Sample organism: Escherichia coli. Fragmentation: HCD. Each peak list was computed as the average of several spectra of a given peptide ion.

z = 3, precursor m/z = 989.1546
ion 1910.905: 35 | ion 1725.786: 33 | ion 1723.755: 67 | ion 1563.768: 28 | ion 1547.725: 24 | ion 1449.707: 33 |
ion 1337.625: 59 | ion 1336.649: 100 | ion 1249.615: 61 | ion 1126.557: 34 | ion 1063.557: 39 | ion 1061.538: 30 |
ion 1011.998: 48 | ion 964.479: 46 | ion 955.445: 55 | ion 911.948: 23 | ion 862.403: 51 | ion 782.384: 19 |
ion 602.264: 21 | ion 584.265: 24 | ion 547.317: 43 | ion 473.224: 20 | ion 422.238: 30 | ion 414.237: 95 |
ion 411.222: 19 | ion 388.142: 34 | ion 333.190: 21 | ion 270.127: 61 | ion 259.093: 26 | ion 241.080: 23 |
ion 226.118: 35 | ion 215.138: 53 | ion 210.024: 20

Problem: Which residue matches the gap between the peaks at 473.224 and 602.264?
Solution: Gap of 129.040 observed, consistent with residue mass 129.043 for glutamate (E).

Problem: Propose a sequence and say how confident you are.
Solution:
  TLEEELEVISVC[+57.0215]NLSGEVC[+57.0215]KETLGTR - 0.99

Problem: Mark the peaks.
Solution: 333.190 [y3]; 547.317 [y5]; 964.479 [y8]; 1063.557 [y9]; 1249.615 [y11]; 1336.649 [y12]; 1449.707 [y13]; 1563.768 [y14]; 782.384 [y14(2+)]; 862.403 [y15(2+)]; 911.948 [y16(2+)]; 955.445 [y17(2+)]; 1011.998 [y18(2+)]; 1061.538 [y19(2+)]; 215.138 [b2]; 473.224 [b4]; 602.264 [b5]; 584.265 [b5-H2O]; 241.080 [int(EE-H2O)]; 259.093 [int(EE)]